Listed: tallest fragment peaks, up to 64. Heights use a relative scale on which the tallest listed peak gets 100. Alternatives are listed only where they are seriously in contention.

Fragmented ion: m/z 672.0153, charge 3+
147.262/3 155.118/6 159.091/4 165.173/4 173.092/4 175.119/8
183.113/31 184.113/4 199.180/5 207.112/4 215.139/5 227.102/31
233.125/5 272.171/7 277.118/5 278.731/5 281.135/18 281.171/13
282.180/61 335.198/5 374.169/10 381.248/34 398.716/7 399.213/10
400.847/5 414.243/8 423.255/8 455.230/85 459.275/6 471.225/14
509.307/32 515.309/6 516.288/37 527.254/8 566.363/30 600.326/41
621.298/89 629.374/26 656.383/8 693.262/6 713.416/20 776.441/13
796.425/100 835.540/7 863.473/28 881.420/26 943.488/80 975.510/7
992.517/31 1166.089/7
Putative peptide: [+26.0157]-VGVVQFSNDVFPEFYLK
Est. probability: 90%
Next best: none
PTMs: an acetaldehyde adduct on the N-terminus
Monoisotopic mass: 2013.0248 Da
Precursor mass error: -0.3 ppm
Matched intensity: 37%
Backbone bonds with an ion: 8 of 16
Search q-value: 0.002
Protein: Collagen alpha-3(VI) chain (COL6A3, P12111)
Protein positions: 1475-1491
Taxon: Homo sapiens
Measured neutral mass: 2013.024 Da
Order taken from the database: V1-G2, S7-V10, P12-F14, Y15-K17
Peak assignments:
796.43  y6
943.49  y7
282.18  b3
381.25  b4
509.31  b5
183.11  b2
374.17  int FPE
656.38  b6
423.26  y3
398.72  y6 2+
155.12  a2
184.11  b2 isotope

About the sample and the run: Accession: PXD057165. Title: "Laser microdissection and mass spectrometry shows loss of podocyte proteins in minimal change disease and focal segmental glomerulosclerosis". The sample derives from Homo sapiens. Observational proteomic study comparing podocyte proteins in laser-microdissected glomeruli from kidney biopsies of adults with minimal change disease and primary focal segmental glomerulosclerosis against membranous nephropathy (proteinuric control) and time-zero kidney transplant biopsies (nonproteinuric control). Each case was processed and analysed separately by label-free LC-MS/MS. Experimental condition: material: kidney glomeruli (laser-microdissected, FFPE biopsy); clinical group: membranous nephropathy. The digesting enzyme was trypsin. The instrument was Q Exactive.